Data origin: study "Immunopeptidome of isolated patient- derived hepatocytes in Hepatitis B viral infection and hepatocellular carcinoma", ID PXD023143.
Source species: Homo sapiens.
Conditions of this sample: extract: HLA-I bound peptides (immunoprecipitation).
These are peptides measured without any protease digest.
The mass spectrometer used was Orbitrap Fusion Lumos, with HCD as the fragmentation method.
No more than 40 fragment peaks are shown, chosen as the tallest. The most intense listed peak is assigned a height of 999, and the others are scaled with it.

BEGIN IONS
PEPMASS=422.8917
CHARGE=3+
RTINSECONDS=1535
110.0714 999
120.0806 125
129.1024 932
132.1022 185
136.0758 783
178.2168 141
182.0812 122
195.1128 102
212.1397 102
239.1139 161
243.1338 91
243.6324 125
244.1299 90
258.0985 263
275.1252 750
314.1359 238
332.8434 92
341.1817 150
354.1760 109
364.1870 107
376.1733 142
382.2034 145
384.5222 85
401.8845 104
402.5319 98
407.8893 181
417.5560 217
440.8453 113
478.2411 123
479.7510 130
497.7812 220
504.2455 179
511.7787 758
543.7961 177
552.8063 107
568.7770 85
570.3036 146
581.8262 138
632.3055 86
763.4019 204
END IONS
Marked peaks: {"y1 +L": 132.1022, "y6": 763.4019, "y6(2+)": 382.2034, "b2 +HH": 275.1252, "b3 +T": 376.1733, "y2-NH3": 243.1338, "b4-H2O(2+)": 243.6324, "KPD internal": 341.1817, "PDKY internal": 504.2455, "PDKYQ internal": 632.3055, "imm(H)": 110.0714, "imm(Y)": 136.0758}
Candidate peptides:
* HHTKPDKYQL, 0.90
Modifications: none
Theoretical neutral mass: 1265.6517 Da
Error: +1.3 ppm
Bonds covered: 4 of 9
Observed mass: 1265.653 Da